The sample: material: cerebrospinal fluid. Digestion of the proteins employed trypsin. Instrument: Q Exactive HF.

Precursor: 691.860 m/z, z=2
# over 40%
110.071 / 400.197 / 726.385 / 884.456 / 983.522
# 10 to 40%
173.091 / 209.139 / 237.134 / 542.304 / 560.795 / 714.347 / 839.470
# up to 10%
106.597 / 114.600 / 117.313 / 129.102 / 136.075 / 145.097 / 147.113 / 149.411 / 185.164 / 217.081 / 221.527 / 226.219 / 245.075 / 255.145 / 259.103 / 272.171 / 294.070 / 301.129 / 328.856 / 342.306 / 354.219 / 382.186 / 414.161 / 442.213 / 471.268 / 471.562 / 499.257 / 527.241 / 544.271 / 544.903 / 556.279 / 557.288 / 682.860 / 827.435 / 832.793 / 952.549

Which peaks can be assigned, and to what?
immonium H at 110.07 | immonium Y at 136.08 | int HV-CO at 209.14 | int HV at 237.13 | y2-NH3 at 255.15 | y2 at 272.17 | int YH at 301.13 | b3-H2O at 382.19 | b3 at 400.20 | y4 at 471.27 | y5 at 542.30 | b5 at 556.28 | y11++ at 560.80 | precursor-H2O++ at 682.86 | y7 at 714.35 | b7 at 726.39 | y8 at 827.44 | y9 at 884.46 | y10 at 983.52

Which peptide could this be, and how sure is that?
VYHVGLGDAAQPR (99%)

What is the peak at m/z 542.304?
Peak at m/z 542.304, assigned y5: the last 5 residues (AAQPR), charge 1+.